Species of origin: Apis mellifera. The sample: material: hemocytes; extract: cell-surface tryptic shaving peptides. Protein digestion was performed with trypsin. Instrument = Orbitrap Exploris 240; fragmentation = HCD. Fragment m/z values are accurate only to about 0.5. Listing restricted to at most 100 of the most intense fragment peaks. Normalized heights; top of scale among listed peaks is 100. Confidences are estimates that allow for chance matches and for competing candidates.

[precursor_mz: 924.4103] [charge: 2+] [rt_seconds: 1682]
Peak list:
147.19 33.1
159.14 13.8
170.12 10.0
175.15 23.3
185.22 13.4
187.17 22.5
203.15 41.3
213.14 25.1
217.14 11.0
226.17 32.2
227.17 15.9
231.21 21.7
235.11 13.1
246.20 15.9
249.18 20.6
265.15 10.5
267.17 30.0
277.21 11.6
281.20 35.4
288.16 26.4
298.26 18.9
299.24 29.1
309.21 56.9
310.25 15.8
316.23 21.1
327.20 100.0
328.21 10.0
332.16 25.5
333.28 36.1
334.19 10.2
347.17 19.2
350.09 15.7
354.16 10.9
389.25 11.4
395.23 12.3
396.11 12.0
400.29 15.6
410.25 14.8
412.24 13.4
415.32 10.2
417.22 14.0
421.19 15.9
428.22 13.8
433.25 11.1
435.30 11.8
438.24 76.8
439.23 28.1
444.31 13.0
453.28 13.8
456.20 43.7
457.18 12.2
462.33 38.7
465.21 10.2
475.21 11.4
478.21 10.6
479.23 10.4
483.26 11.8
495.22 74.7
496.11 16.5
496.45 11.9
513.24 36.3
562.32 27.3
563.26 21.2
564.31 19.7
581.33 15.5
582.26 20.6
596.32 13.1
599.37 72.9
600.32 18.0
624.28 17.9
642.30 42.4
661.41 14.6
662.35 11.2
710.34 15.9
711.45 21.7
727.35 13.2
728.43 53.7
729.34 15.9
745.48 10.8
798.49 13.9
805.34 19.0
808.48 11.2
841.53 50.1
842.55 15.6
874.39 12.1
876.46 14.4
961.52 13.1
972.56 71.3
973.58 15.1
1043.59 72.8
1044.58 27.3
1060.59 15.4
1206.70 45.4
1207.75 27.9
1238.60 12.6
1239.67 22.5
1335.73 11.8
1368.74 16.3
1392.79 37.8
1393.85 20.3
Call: [-17.0265]-QNTEGEYAMLEHESVK, probability 99%
PTMs: cyclisation to pyroglutamate on the N-terminus | Calculated mass: 1846.8043 Da | Explained intensity: 57% | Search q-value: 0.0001 | Species: Apis mellifera | Precursor neutral mass: 1846.806 Da | Order not fixed by the main ion series: Q1-N2
Fragment assignments: 147.19 y1, 226.17 b2, 246.20 y2, 299.24 a3, 309.21 b3-H2O, 316.23 y3-NH3, 327.20 b3, 333.28 y3, 428.22 a4, 438.24 b4-H2O, 444.31 y4-H2O, 456.20 b4, 457.18 b4 M+1, 462.33 y4, 495.22 b5-H2O, 496.11 b5-H2O M+1, 513.24 b5, 581.33 y5-H2O, 599.37 y5, 600.32 y5 M+1, 624.28 b6-H2O, 642.30 b6, 711.45 y6-NH3, 728.43 y6, 729.34 y6 M+1, 805.34 b7, 841.53 y7, 842.55 y7 M+1, 876.46 b8, 972.56 y8, 973.58 y8 M+1, 1043.59 y9, 1044.58 y9 M+1, 1206.70 y10, 1207.75 y10 M+1, 1335.73 y11, 1392.79 y12, 1393.85 y12 M+1